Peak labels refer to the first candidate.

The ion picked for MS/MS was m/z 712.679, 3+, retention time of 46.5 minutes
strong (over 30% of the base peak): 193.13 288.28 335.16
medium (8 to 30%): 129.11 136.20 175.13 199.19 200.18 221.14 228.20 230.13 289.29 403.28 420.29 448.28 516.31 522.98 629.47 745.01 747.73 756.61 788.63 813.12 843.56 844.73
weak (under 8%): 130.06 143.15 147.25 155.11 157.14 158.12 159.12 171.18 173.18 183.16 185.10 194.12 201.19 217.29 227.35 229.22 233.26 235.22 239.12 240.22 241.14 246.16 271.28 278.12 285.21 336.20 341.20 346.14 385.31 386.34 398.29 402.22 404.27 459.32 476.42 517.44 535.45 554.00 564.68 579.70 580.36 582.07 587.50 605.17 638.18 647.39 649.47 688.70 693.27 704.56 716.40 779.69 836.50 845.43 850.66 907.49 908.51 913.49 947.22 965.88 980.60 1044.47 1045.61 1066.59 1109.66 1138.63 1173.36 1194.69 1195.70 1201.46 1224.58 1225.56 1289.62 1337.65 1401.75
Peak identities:
y1 175.13
y2 288.28
y3 403.28
y4 516.31
y5 629.47
y7 907.49
y8(2+) 522.98
y12(2+) 716.40
y13(2+) 745.01
y14(2+) 788.63
y15(2+) 844.73
b2 221.14
b3 335.16
b4 448.28
y1-18 157.14
y1-17 158.12
y3-18 385.31
a2 193.13
a4 420.29
imm Y 136.20
y3 iso1 404.27
y4 iso1 517.44
Possible sequences: {"GYNIISGGTDNHM[Oxidation]MLIDLR": "weak, 55%", "GYNIISGGTDNHMM[Oxidation]LIDLR": "weak, 40%"}
Positional isomers that this scan does not fully resolve.
Observed mass: 2135.015 Da

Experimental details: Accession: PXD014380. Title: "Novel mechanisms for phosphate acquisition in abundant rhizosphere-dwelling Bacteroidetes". Species of origin: Flavobacterium sp. 316. Experimental condition: strain: DSM2064 (UW101); treatment: phosphate replete; dose: 1.4 mM KH2PO4; medium: Minimal A medium with glucose. The protease used was trypsin. The mass spectrometer used for acquisition was Orbitrap Fusion ETD. Fragment masses are of low resolution, good to about 0.5 m/z.